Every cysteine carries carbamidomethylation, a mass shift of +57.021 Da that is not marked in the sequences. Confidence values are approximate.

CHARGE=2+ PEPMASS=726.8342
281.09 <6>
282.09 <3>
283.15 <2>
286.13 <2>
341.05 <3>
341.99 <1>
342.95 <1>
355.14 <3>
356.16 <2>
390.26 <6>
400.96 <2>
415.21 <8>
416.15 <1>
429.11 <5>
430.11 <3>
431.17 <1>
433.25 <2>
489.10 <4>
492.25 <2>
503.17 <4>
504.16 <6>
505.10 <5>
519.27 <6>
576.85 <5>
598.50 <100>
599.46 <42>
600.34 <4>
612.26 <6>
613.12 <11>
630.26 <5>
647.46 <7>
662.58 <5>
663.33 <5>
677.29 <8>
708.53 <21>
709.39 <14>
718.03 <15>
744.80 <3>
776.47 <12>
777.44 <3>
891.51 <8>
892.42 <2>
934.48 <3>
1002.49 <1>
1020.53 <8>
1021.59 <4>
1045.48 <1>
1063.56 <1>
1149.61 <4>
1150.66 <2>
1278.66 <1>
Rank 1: [+27.9949]-FKEEDEKESQR (medium, 80%)
Neutral mass: 1451.654 Da
Fragment ions:
p-H2O 2+	718.03
y6	776.47
y8	1020.53
y7	891.51
b5	677.29
b3-H2O	415.21
y5	647.46
y4	519.27
y3	390.26
y9	1149.61
y8 iso1	1021.59
y6 iso1	777.44
b7	934.48
b3	433.25
y7 iso1	892.42
b8-H2O	1045.48
b10	1278.66
b8	1063.56
y8-H2O	1002.49

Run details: The sample derives from Saccharomyces cerevisiae. Recorded for this sample: material: Snf2-GFP affinity purification; extract: GFP nanobody pull-down, in-gel trypsin digest. Digestion: trypsin. Spectrometer: Orbitrap Fusion. The fragment scans are low resolution (about ±0.5 m/z).